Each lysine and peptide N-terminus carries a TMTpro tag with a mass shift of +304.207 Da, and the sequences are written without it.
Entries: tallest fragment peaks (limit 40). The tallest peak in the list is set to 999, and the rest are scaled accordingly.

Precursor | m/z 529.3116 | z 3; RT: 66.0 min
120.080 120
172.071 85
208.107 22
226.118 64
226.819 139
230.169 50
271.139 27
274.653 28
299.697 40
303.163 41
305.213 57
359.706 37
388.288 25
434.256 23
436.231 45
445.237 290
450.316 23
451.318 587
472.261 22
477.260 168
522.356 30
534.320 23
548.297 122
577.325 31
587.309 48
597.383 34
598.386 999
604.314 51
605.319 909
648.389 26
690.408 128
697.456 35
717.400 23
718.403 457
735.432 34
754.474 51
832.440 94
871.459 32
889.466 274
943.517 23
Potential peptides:
- GDAGLNGVFK 99%
Modified residues: only the fixed ones
Chemical formula: C59[13C]14H118N14[15N]4O20
Theoretical neutral mass: 1584.9121 Da
Mass error: +0.6 ppm
Share of listed intensity explained: 80%
Cleavages seen: 8 of 9
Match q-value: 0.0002
Annotation: {"120.080": "F immonium", "172.071": "internal NG", "271.139": "internal NGV", "299.697": "y2²⁺", "305.213": "tag ion", "451.318": "y1", "477.260": "b2", "548.297": "b3", "577.325": "a4", "587.309": "b4-H2O", "598.386": "y2", "605.319": "b4", "690.408": "a5", "697.456": "y3", "718.403": "b5", "754.474": "y4", "832.440": "b6", "871.459": "b7-H2O", "889.466": "b7"}

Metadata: This one is from Bdellovibrio bacteriovorus HD100. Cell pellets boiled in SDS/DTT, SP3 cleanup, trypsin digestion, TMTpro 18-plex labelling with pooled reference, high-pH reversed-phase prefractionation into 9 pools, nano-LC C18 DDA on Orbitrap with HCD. Conditions of this sample: strain: HD100 and K-12 MG1655; material: cell pellet; genotype: wild type; medium: Ca/HEPES buffer. Cleavage enzyme: trypsin. The data come from Orbitrap Fusion Lumos.